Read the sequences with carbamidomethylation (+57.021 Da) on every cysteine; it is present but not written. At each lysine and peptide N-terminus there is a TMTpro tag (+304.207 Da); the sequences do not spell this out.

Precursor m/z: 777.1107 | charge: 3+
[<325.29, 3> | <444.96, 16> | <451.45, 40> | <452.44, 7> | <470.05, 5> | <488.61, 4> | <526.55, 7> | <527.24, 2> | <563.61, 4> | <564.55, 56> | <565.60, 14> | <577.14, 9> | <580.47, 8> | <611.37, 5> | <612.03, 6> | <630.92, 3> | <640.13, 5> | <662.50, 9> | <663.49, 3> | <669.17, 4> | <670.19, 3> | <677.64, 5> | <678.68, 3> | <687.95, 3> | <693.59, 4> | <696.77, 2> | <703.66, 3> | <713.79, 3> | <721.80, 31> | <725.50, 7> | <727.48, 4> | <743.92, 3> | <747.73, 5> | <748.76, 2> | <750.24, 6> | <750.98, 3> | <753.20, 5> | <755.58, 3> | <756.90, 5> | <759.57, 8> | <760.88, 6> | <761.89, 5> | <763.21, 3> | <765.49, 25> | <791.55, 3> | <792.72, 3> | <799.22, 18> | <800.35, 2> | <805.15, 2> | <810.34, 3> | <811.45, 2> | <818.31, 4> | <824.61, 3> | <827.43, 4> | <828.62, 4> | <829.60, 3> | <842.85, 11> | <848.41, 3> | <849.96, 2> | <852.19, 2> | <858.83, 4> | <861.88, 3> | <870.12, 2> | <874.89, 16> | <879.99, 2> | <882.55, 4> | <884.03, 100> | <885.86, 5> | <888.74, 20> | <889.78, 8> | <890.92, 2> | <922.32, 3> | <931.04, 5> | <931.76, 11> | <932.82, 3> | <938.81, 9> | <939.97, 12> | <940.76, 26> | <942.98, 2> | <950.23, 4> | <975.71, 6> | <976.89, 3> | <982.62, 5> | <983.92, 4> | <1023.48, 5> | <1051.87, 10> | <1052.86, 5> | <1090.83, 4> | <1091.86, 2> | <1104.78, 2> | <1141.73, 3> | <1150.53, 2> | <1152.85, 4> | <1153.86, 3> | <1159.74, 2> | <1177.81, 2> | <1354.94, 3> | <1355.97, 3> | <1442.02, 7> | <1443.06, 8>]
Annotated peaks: 451.45 [y1], 564.55 [y2], 677.64 [y3], 888.74 [y5], 444.96 [y5^2+], 975.71 [y6], 1090.83 [y7], 1177.81 [y8], 640.13 [y9^2+], 662.50 [b3], 938.81 [b5], 1051.87 [b6], 1152.85 [b7], 577.14 [b7^2+], 1354.94 [b9], 1442.02 [b10], 721.80 [b10^2+], 874.89 [b13-H2O^2+], 939.97 [b14^2+ or y14-H2O^2+], 452.44 [y1 isotope], 565.60 [y2 isotope], 663.49 [b3 isotope], 889.78 [y5 isotope], 976.89 [y6 isotope], 1052.86 [b6 isotope], 1091.86 [y7 isotope], 1153.86 [b7 isotope], 1355.97 [b9 isotope], 1443.06 [b10 isotope]
Top candidate: EDLIYLTSDSPNILK [99%]
Modified residues: only the fixed ones
Molecular formula: C93[13C]14H175N19[15N]4O33
Monoisotopic mass: 2328.3074 Da
Precursor error: +1.2 ppm
Bond coverage: 10 of 14
Protein match: tRNA methyltransferase 10 homolog A (TRMT10A, Q8TBZ6)
Protein positions: 181-195
Organism: Homo sapiens

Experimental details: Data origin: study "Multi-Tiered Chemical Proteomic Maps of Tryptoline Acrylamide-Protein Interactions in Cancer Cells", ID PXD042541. The sample is from Homo sapiens. The study maps protein targets of stereochemically defined, alkyne-tagged tryptoline acrylamide electrophiles (stereoprobes) in human cancer cells. It combines protein-directed and cysteine-directed activity-based protein profiling of compound-treated cells. Each run appears to combine several compound treatments in one multiplexed sample. Conditions of this sample: strain: Ramos; material: cells. The digest was prepared with trypsin. Precursors were fragmented using CID. Fragment tolerance: 0.5 m/z.